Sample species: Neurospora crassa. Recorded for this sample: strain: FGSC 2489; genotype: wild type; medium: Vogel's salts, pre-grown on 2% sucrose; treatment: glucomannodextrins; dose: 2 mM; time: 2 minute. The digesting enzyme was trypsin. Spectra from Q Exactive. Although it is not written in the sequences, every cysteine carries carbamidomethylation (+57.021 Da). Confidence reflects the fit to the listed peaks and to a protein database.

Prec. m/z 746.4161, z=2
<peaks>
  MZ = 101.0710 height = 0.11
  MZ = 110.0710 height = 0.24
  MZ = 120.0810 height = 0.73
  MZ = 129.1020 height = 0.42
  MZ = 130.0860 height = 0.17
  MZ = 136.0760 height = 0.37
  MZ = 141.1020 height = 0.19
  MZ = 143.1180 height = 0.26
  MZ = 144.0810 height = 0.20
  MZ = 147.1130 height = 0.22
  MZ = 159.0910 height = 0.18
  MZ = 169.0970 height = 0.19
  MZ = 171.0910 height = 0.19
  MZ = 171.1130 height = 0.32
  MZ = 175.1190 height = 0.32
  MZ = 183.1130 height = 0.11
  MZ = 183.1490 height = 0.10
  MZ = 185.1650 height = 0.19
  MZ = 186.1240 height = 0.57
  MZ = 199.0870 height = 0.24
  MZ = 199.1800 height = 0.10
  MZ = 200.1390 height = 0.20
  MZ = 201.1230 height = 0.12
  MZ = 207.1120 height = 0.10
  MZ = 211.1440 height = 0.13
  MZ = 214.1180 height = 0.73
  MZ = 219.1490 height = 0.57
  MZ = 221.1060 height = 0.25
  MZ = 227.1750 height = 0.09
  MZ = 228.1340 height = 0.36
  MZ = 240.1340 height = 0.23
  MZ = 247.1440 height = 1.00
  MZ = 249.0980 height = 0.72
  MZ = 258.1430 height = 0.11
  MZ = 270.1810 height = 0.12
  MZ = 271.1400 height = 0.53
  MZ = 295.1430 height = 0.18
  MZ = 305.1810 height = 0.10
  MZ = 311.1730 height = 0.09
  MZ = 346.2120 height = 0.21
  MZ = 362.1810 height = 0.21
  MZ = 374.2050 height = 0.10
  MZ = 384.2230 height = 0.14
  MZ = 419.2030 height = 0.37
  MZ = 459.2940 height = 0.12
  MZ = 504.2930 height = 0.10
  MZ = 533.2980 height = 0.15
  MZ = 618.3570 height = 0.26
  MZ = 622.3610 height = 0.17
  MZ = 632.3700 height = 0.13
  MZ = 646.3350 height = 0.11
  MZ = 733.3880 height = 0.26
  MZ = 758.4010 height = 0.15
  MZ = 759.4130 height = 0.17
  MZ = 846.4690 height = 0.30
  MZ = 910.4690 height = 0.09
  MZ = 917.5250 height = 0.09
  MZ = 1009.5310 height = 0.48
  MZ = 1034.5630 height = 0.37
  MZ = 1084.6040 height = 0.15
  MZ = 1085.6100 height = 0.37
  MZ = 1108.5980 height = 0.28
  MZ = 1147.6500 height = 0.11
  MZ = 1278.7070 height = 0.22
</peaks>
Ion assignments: 214.1180 b2, 186.1240 a2, 271.1400 b3, 1009.5310 y9, 136.0760 Y immonium, 175.1190 y1, 846.4690 y8, 1108.5980 y10, 618.3570 y6, 733.3880 y7, 240.1340 int. VTG-H2O, 1278.7070 y12, 384.2230 b4, 270.1810 int. VGL, 258.1430 int. VTG
Rank 1: NVGLVYIDVTGVSR (prob. 0.99)
PTMs: none; Chemical formula: C66H110N18O21; Calculated mass: 1490.8093 Da; Taxon: Neurospora crassa; Residues whose order the peaks leave open: N1-V2, V9-S13